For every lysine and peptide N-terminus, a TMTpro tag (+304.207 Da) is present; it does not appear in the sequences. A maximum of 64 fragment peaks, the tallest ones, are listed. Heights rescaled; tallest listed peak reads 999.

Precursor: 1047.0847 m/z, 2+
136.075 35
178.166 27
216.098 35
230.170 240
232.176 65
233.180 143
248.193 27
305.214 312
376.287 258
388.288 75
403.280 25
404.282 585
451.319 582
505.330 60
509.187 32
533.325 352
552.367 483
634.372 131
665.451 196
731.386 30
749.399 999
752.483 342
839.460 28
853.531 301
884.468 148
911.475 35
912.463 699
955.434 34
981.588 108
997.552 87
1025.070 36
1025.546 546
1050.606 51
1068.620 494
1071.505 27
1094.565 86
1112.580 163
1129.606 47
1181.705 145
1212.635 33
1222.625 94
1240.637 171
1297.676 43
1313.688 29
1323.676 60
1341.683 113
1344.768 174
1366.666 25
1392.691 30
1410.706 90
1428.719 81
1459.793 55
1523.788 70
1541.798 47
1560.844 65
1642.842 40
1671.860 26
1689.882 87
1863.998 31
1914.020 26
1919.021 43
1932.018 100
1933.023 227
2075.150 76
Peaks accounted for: b_4 at 749.40 | b_5 at 912.46 | b_1 at 404.28 | y_1 at 451.32 | b_6 at 1025.55 | y_7 at 1068.62 | y_2 at 552.37 | b_2 at 533.33 | y_4 at 752.48 | intact tag at 305.21 | y_5 at 853.53 | a_1 at 376.29 | y_3 at 665.45 | y_9 at 1344.77 | b_8 at 1240.64 | b_7 at 1112.58 | a_5 at 884.47 | y_8 at 1181.71 | b_3 at 634.37 | b_9 at 1341.68 | y_6 at 981.59 | b_8-H2O at 1222.63 | b_10-H2O at 1410.71 | y_12 at 1689.88 | a_6 at 997.55 | b_7-H2O at 1094.57 | b_10 at 1428.72 | b_11-H2O at 1523.79 | y_11 at 1560.84 | a_2 at 505.33 | b_9-H2O at 1323.68 | y_10 at 1459.79 | y_7-H2O at 1050.61 | b_11 at 1541.80 | b_12 at 1642.84 | Y immonium at 136.08 | internal SQ at 216.10 | a_8 at 1212.64 | internal ETDY at 509.19 | b_4-H2O at 731.39 | a_9 at 1313.69 | y_12-H2O at 1671.86
What it could be:
1) VETDYISQTSLTK - 99%
Share of listed intensity explained: 86%
Cleavages seen: 12 of 12
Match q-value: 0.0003
From protein: Macrophage-expressed gene 1 protein (Mpeg1, A1L314)
Observed mass: 2092.155 Da

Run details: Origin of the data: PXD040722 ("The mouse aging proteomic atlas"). The sample was prepared from Mus musculus. Experimental condition: strain: C57BL/6J; genotype: wild type; mixed in run: ages 6, 15, 24 and 30 months. The digestion used trypsin. Data were collected on Orbitrap Fusion Lumos.